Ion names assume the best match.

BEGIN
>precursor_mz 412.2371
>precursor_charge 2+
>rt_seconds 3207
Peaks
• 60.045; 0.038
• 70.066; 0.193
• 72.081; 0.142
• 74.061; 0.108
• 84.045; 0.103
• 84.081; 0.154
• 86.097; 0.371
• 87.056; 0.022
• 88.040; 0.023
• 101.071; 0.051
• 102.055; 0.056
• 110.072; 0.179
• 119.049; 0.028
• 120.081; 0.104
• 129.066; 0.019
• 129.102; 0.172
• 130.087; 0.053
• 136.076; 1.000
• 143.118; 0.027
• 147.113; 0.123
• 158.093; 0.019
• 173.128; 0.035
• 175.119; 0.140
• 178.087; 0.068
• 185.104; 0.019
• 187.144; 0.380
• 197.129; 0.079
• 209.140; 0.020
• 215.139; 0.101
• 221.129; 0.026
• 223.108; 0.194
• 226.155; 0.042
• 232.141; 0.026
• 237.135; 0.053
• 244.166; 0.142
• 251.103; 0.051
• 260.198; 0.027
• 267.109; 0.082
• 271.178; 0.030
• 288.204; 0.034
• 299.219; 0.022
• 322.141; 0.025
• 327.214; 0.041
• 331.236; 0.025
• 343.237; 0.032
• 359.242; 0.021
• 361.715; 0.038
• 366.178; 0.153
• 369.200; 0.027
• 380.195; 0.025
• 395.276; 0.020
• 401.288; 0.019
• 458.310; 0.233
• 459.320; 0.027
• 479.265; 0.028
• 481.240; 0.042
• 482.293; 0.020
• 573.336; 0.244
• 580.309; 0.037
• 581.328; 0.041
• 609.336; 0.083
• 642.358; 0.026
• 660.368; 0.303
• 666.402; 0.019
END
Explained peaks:
70.066 → Imm-P
72.081 → Imm-V
74.061 → a1
84.045 → Imm-E-H2O
84.081 → Imm-K-NH3
86.097 → Imm-L/I
102.055 → Imm-E
110.072 → Imm-H
129.102 → y1-H2O
130.087 → y1-NH3
147.113 → y1
187.144 → a2
197.129 → b2-H2O
215.139 → b2
226.155 → y2-H2O
244.166 → y2
343.237 → y3
361.715 → y6(2+)
366.178 → internal-EHV
380.195 → internal-LEH
479.265 → internal-LEHV
481.240 → b4
580.309 → b5
609.336 → y5
Peptide matches: {"TLEHVPK": "confident"}
Elemental formula: C37H62N10O11; Share of listed intensity explained: 47%; Bond coverage: 5 of 6; From protein: SUN domain-containing protein 2 (SUN2, Q9UH99); Residues: 625-631; Protein's organism: Homo sapiens; Measured neutral mass: 822.460 Da; Cleavage: one end was not made by the enzyme; Order not shown by the fragments: E3-H4

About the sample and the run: The sample was taken from Homo sapiens. Conditions of this sample: material: anti-Flag immunoprecipitate from whole-cell lysate; extract: Flag affinity pull-down, SDS-PAGE gel bands. Digestion protease: trypsin. Precursors were fragmented using HCD; instrument: Q Exactive HF.